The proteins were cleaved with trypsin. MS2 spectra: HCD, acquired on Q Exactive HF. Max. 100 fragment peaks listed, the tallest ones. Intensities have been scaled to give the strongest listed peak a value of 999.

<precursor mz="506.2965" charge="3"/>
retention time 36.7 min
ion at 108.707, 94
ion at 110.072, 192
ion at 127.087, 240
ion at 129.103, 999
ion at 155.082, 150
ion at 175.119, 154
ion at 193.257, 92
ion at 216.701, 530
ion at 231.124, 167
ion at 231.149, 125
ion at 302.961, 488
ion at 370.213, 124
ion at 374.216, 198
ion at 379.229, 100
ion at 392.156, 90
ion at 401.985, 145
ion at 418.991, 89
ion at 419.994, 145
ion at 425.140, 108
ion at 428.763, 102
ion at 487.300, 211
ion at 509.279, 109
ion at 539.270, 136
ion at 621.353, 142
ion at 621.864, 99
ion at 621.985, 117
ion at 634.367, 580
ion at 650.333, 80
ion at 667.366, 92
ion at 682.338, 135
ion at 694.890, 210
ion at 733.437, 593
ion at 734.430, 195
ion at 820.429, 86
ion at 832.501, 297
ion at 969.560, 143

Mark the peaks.
175.119  y1
374.216  y3
487.300  y4
634.367  y5
733.437  y6
832.501  y7
969.560  y8
621.353  y11^2
694.890  y12^2
667.366  b6-H2O
110.072  H immonium

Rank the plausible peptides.
  KFSGKHVVFIAQR (confident, 99%)

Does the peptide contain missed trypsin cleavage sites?
Cleavage was missed after K1 and K5, for a total of 2.

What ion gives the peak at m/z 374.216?
The signal at m/z 374.216 is annotated y3: the last 3 residues (AQR), charge 1+.

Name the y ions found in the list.
y1, y3, y4, y5, y6, y7, y8, y11 and y12.